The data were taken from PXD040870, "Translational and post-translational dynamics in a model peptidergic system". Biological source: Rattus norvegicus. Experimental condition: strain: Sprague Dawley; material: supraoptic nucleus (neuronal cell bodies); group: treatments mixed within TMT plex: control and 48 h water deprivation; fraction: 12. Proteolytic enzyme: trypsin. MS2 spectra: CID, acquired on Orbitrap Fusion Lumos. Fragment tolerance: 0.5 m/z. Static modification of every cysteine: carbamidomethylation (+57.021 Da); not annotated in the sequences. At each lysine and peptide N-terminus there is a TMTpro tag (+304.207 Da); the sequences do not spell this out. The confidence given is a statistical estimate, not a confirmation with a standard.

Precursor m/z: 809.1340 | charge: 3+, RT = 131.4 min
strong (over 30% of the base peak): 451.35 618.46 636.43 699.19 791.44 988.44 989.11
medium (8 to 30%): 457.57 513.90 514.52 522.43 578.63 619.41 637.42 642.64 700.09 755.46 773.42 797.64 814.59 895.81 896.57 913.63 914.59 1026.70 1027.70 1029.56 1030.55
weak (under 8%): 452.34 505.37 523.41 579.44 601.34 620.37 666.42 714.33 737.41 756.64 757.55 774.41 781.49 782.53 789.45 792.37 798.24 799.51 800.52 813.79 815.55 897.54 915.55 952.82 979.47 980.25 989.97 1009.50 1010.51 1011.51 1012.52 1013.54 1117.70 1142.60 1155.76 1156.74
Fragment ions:
ion	m/z
y1+	451.35
y1+ M+1	452.34
b6++ or y5++	457.57
b7++	513.90
y2+	522.43
y2+ M+1	523.41
b8++	578.63
b3+	618.46
y3+	636.43
y3+ M+1	637.42
b9++	642.64
b10++	699.19
y4-H2O+	781.49
y4+	799.51
b5+	814.59
b5+ M+1	815.55
b13++ or y13-H2O++	895.81
b6+	913.63
b15++	988.44
y6-NH3+	1012.52
y6-NH3+ M+1	1013.54
b7+	1026.70
b7+ M+1	1027.70
y6+	1029.56
y6+ M+1	1030.55
y7+	1142.60
b8+	1155.76
b8+ M+1	1156.74
Candidates:
* SLLPVVLEQLDDYNAK | confident, 99%
Error: +1.7 ppm
Explained intensity: 65%
Cleavages seen: 11 of 15
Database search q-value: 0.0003
Neutral mass: 2424.380 Da
Residues the ladder does not order: S1-L3, P4-V5